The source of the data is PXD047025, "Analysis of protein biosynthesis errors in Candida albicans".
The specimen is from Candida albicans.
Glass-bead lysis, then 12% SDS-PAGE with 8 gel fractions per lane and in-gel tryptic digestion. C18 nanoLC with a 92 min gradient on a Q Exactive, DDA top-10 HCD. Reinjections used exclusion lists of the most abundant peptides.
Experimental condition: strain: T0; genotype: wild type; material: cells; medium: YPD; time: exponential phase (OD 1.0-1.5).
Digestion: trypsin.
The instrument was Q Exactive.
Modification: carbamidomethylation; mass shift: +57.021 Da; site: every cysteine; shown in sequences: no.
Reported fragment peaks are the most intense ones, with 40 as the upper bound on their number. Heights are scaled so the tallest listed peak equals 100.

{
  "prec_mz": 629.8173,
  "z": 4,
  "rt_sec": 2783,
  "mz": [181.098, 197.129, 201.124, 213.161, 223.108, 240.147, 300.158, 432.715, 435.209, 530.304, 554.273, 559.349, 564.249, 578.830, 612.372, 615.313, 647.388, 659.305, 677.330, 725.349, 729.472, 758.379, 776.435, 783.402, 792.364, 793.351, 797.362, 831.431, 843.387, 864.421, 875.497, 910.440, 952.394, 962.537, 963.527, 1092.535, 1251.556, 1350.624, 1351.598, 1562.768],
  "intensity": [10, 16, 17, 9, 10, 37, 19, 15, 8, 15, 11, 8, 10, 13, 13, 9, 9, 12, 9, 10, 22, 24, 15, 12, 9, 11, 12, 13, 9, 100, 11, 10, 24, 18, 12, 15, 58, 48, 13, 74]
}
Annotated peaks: 435.209 is y3 +MER, 564.249 is y4 +E, 677.330 is y5 +L, 792.364 is y6 +D, 952.394 is y7 +C, 1251.556 is y10 +GNK, 1350.624 is y11 +V, 725.349 is y12^2 +V, 1562.768 is y13 +L, 831.431 is y14^2 +V, 659.305 is b6, 758.379 is b7 +V
Best candidate: VKDSDNVPVLVVGNKCDLEMER [99%]
Modifications: only the fixed ones | Formula: C105H178N30O37S2 | Backbone bonds with an ion: 12 of 21 | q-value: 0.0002 | From protein: Ras-like protein 1 (RAS1, Q59XU5) | Stretches of unproven order: V1-N6, G13-K15, M20-R22